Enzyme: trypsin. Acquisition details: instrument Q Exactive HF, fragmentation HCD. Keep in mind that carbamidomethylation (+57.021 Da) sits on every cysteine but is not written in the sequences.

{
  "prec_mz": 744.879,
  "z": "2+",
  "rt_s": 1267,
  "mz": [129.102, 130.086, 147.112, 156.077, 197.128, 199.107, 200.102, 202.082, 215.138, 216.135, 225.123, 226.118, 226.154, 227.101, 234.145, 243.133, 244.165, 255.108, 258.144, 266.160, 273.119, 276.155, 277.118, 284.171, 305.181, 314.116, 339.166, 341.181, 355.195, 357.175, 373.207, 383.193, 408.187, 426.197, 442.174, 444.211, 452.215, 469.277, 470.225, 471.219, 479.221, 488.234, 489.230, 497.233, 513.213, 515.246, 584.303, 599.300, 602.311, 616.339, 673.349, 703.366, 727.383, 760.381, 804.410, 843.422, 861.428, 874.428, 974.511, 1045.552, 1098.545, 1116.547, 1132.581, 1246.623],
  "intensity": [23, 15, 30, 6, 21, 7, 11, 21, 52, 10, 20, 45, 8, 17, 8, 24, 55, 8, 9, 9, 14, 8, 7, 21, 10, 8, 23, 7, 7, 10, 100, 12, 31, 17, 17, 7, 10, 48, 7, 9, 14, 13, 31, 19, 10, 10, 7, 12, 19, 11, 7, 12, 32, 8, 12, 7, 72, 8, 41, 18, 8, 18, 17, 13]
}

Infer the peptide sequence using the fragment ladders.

From precursor m/z 744.879 and charge 2+, the neutral mass comes to 1487.743 Da.

y series, reading in from the C-terminus, initial value water plus a proton (19.018):
y1 147.112: +128.094 = K
y2 276.155: +129.043 = E
y3 373.207: +97.052 = P
y4 488.234: +115.027 = D
y6 703.366: +215.132 = a gap consistent with K + S
y7 804.410: +101.044 = T
y8 861.428: +57.018 = G
y9 974.511: +113.083 = L/I
y10 1045.552: +71.041 = A
y11 1132.581: +87.029 = S
y12 1246.623: +114.042 = N
Taking the last y ion from MH+ leaves 242.13 = a gap consistent with E + L/I, or K + N

From a start of one proton (1.007), the b ions read from the N-terminal end:
b2 243.133: +242.126 = a gap consistent with E + L/I, or K + N
b3 357.175: +114.042 = N
b4 444.211: +87.036 = S
b5 515.246: +71.035 = A
b ion 1116.547: +601.301 = a gap, not read here
Delta mass, final b ion to full peptide (MH+ minus water): 354.19 = a gap, not read here

These steps get as far as [gap 242.126]NSALGT[gap 215.132]DPEK, leaving the gaps open. Mass does not tell L from I, so L stands for either.

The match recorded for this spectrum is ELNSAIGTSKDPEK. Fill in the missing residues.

242.126 Da is EL, whose residues add up to 242.127.
215.132 Da is SK, whose residues add up to 215.127.
The peptide's calculated mass is 1487.747 Da.

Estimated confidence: 99%
Labelled peaks:
373.207	y3
861.428	y8
215.138	a2
974.511	y9
147.112	y1
243.133	b2
129.102	y1-18
339.166	b3-18
202.082	NS internal
225.123	b2-18
497.233	b5-18
1116.547	b11
1045.552	y10
1132.581	y11
426.197	b4-18
227.101	PE internal
130.086	y1-17
273.119	NSA internal
488.234	y4
1246.623	y12
703.366	y6
804.410	y7
599.300	y5-17
515.246	b5
216.135	SK internal
357.175	b3
258.144	y2-18
255.108	NSA-18 internal
276.155	y2
1098.545	b11-18
843.422	y8-18
444.211	b4
199.107	PE-28 internal
470.225	y4-18
355.195	y3-18
341.181	KDP internal